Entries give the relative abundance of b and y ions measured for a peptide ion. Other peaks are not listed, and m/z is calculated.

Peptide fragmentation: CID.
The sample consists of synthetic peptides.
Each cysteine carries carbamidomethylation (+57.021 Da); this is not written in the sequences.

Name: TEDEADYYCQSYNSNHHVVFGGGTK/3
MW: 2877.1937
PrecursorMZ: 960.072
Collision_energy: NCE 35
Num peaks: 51
283.650 1 y6++
305.182 1 y3
333.184 1 y7++
346.124 4 b3
362.203 1 y4
382.719 1 y8++
419.225 3 y5
451.248 1 y9++
475.167 4 b4
519.778 1 y10++
546.204 3 b5
566.293 6 y6
576.799 1 y11++
620.315 5 y12++
661.231 8 b6
665.362 7 y7
677.337 10 y13++
758.868 10 y14++
764.430 4 y8
802.384 25 y15++
824.294 7 b7
866.414 12 y16++
901.489 5 y9
946.429 56 y17++
987.358 5 b8
989.363 1 b16++
1027.960 100 y18++
1038.548 2 y10
1057.893 2 b17++
1107.427 6 b18++
1147.388 2 b9
1152.591 1 y11
1156.961 9 b19++
1230.495 3 b20++
1239.623 1 y12
1259.006 7 b21++
1267.046 25 y22++
1275.447 3 b10
1287.517 1 b22++
1316.027 16 b23++
1353.666 3 y13
1362.479 2 b11
1516.729 1 y14
1525.542 1 b12
1603.761 1 y15
1639.585 1 b13
1726.617 1 b14
1731.820 1 y16
1840.660 1 b15
1891.850 1 y17
1977.719 1 b16

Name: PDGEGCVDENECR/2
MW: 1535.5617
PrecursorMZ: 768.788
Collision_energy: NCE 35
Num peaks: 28
213.087 1 b2
270.108 9 b3
335.150 27 y2
399.151 20 b4
456.173 5 b5
461.190 1 y7++
464.192 10 y3
541.206 2 y8++
569.716 4 y9++
578.235 34 y4
616.203 9 b6
634.238 1 y10++
662.748 24 y11++
707.278 67 y5
715.272 16 b7
720.262 6 y12++
822.305 100 y6
830.299 43 b8
921.373 53 y7
959.341 8 b9
1073.384 4 b10
1081.404 26 y8
1138.425 85 y9
1202.427 11 b11
1267.468 7 y10
1324.489 25 y11
1362.457 2 b12
1439.516 10 y12

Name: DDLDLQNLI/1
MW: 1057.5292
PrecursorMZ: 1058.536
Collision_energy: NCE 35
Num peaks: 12
344.145 1 b3
359.229 1 y3
459.172 2 b4
487.287 5 y4
572.256 6 b5
600.372 2 y5
700.315 12 b6
715.398 2 y6
814.358 19 b7
828.483 3 y7
927.442 100 b8
943.509 4 y8

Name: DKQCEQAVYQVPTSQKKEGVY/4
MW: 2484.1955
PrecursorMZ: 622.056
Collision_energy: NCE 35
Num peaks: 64
182.081 1 y1
244.129 2 b2
281.150 1 y2
284.492 1 y7+++
298.158 1 y5++
313.503 1 y8+++
331.134 1 b5++
338.171 1 y3
347.185 1 y9+++
362.205 1 y6++
372.188 1 b3
379.536 1 y10+++
395.163 2 b6++
412.559 1 y11+++
426.235 1 y7++
430.682 10 b7++
455.245 1 y12+++
467.214 1 y4
469.751 1 y8++
480.216 15 b8++
509.600 24 y13+++
520.275 1 y9++
532.218 2 b4
561.748 14 b9++
566.302 4 y15+++
568.801 18 y10++
595.309 2 y5
608.988 4 y16+++
618.335 1 y11++
625.777 1 b10++
630.972 1 b16+++
652.002 1 y17+++
661.261 2 b5
673.670 8 b17+++
675.311 7 b11++
682.364 32 y12++
705.346 5 y18+++
716.685 4 b18+++
723.838 1 b12++
735.692 1 b19+++
748.032 4 y19+++
763.896 100 y13++
768.714 8 b20+++
774.362 1 b13++
789.320 2 b6
790.730 1 y20+++
813.430 22 y14++
817.878 1 b14++
848.949 8 y15++
851.462 1 y7
860.357 9 b7
912.978 2 y16++
938.494 1 y8
959.425 9 b8
977.499 1 y17++
1039.542 1 y9
1057.515 1 y18++
1074.523 1 b18++
1103.034 1 b19++
1121.544 1 y19++
1122.488 1 b9
1136.595 1 y10
1235.663 1 y11
1250.547 1 b10

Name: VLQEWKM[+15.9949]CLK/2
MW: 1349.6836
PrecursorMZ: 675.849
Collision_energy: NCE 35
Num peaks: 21
213.160 7 b2
260.197 7 y2
341.218 18 b3
348.183 4 y5++
420.228 19 y3
441.222 7 y6++
466.239 5 b7++
470.261 18 b4
546.254 21 b8++
567.263 49 y4
569.773 100 y8++
626.315 92 y9++
656.340 34 b5
695.358 38 y5
784.435 13 b6
881.437 77 y6
931.471 14 b7
1010.480 68 y7
1091.501 10 b8
1138.538 28 y8
1204.585 28 b9

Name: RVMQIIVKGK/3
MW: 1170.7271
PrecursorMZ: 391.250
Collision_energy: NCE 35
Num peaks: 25
147.113 7 y1
194.112 1 b3++
204.134 7 y2
216.152 7 y4++
256.177 7 b2
258.142 16 b4++
272.694 21 y5++
314.684 13 b5++
329.237 16 y6++
332.229 17 y3
371.226 34 b6++
387.217 1 b3
393.266 1 y7++
431.298 100 y4
458.786 7 y8++
508.320 11 y9++
513.318 16 b9++
515.276 90 b4
544.382 90 y5
628.360 62 b5
657.466 14 y6
741.444 4 b6
785.524 1 y7
840.512 2 b7
1015.633 1 y9

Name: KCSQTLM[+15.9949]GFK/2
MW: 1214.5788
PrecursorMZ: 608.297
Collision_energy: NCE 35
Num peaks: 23
289.133 9 b2
294.181 2 y2
303.139 1 b5++
306.165 1 y5++
351.203 14 y3
376.165 3 b3
420.718 1 y7++
433.199 1 b7++
461.710 1 b8++
464.234 1 y8++
498.238 12 y4
504.223 4 b4
535.244 11 b9++
544.249 28 y9++
611.322 1 y5
712.370 17 y6
718.355 8 b6
840.428 12 y7
865.391 8 b7
922.412 5 b8
927.460 55 y8
1069.480 19 b9
1087.491 100 y9

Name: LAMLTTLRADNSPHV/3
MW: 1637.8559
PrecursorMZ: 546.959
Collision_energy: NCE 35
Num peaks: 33
185.128 5 b2
220.119 1 y4++
255.145 1 y2
277.140 1 y5++
316.169 4 b3
352.198 1 y3
370.172 1 y7++
429.253 4 b4
439.230 1 y4
448.223 3 y8++
450.770 1 b8++
486.289 16 b9++
504.765 2 y9++
530.301 2 b5
553.273 1 y5
555.289 7 y10++
605.812 36 y11++
631.348 1 b6
644.340 1 b12++
662.354 15 y12++
668.300 1 y6
727.875 100 y13++
739.337 2 y7
744.432 1 b7
761.396 1 b14++
763.393 15 y14++
895.438 1 y8
900.534 1 b8
971.571 1 b9
1008.522 1 y9
1086.598 1 b10
1109.570 1 y10
1200.641 1 b11

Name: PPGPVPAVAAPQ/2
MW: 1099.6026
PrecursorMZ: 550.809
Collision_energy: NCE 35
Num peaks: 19
195.113 1 b2
244.129 66 y2
252.134 1 b3
315.166 6 y3
349.187 1 b4
386.203 4 y4
448.255 4 b5
485.272 4 y5
545.308 1 b6
556.309 1 y6
616.345 3 b7
653.362 5 y7
715.414 6 b8
786.451 10 b9
849.483 1 y9
857.488 100 b10
906.504 1 y10
954.541 3 b11
1003.557 1 y11

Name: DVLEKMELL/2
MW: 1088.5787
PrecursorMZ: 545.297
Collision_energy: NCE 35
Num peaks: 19
215.103 34 b2
245.186 23 y2
317.186 1 y5++
328.187 13 b3
374.229 10 y3
423.207 3 b7++
438.249 46 y7++
457.229 22 b4
479.749 66 b8++
487.783 8 y8++
505.269 11 y4
585.324 7 b5
633.364 20 y5
716.365 9 b6
762.407 43 y6
845.407 43 b7
875.491 100 y7
958.491 78 b8
974.559 1 y8

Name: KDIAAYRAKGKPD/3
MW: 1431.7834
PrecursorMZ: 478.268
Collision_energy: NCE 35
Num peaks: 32
180.100 1 y3++
214.629 1 b4++
231.098 9 y2
244.129 2 b2
250.147 1 b5++
308.177 1 y6++
357.213 1 b3
359.193 1 y3
386.227 1 y7++
409.730 1 b7++
416.214 2 y4
428.250 4 b4
467.759 2 y8++
499.287 1 b5
503.277 5 y9++
509.296 1 b9++
537.806 9 b10++
538.796 11 y10++
544.309 1 y5
595.338 40 y11++
601.854 13 b11++
615.346 1 y6
650.380 1 b12++
652.852 100 y12++
662.351 1 b6
771.447 1 y7
889.489 1 b8
934.510 1 y8
1005.548 1 y9
1017.584 1 b9
1074.605 3 b10
1076.585 1 y10

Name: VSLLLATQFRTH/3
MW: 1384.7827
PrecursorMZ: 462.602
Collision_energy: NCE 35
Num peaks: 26
156.077 1 y1
187.108 11 b2
257.124 1 y2
280.651 1 y4++
300.192 4 b3
344.680 2 y5++
395.204 12 y6++
413.226 10 y3
413.276 10 b4
430.722 25 y7++
487.264 65 y8++
526.360 6 b5
543.806 38 y9++
560.294 2 y4
565.340 1 b10++
597.397 2 b6
600.348 100 y10++
615.864 1 b11++
643.864 75 y11++
688.353 1 y5
698.445 1 b7
789.400 1 y6
826.503 1 b8
860.437 1 y7
973.521 1 y8
973.572 1 b9